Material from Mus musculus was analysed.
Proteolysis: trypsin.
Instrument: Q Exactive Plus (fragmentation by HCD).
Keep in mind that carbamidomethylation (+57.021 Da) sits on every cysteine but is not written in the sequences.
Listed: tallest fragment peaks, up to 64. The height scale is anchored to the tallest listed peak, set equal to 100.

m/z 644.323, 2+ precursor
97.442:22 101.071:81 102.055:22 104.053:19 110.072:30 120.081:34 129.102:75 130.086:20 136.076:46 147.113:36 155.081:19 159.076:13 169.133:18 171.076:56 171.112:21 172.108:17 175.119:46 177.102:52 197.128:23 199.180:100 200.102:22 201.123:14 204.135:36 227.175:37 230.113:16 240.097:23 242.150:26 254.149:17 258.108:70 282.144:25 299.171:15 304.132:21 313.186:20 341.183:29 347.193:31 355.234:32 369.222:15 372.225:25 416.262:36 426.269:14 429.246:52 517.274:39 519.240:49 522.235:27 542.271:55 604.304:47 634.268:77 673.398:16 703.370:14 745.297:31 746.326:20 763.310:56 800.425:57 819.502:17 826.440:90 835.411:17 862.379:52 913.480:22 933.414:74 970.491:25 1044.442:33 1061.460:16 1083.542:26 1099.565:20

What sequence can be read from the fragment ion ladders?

Precursor neutral mass is 1286.631 Da (m/z 644.323, charge state 2+).

y fragments, read from the C-terminus, starting with one water and one proton (19.018):
y1 147.113: +128.095 = K
y3 347.193: +200.080 = perhaps A + E (order unknown)
y5 519.240: +172.047 = perhaps D + G (order unknown)
y6 634.268: +115.028 = a mass that would fit D
y7 763.310: +129.042 = E
y8 862.379: +99.069 = V
y9 933.414: +71.035 = A
Step from the final y ion to the whole peptide (MH+): 354.22 = unidentified residues

The b ladder begins at 1.007 (a proton) and is read from the N-terminus:
b2 227.175: +226.168 = a mass that would fit L/I + L/I
b3 355.234: +128.059 = Q
b4 426.269: +71.035 = A

So far the sequence reads <gap 226.168>QAVE<gap 115.028><gap 172.047><gap 200.080>K, with masses in place of the unread parts.

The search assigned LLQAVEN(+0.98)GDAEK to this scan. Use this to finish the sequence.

- LL: calculated 226.168, observed 226.168
- N(+0.98): calculated 115.027, observed 115.028
- GD: calculated 172.048, observed 172.047
- AE: calculated 200.080, observed 200.080
The peptide's calculated mass is 1286.635 Da.

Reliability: high
Fragment annotation:
* 199.180 = a2
* 101.071 = imm. Q
* 634.268 = y6
* 129.102 = y1-H2O
* 933.414 = y9
* 763.310 = y7
* 862.379 = y8
* 519.240 = y5
* 227.175 = b2
* 147.113 = y1
* 1044.442 = y10-NH3
* 355.234 = b3
* 347.193 = y3
* 745.297 = y7-H2O
* 522.235 = y10-H2O++
* 102.055 = imm. E
* 130.086 = y1-NH3
* 313.186 = int(LQA)
* 299.171 = int(QAV)
* 426.269 = b4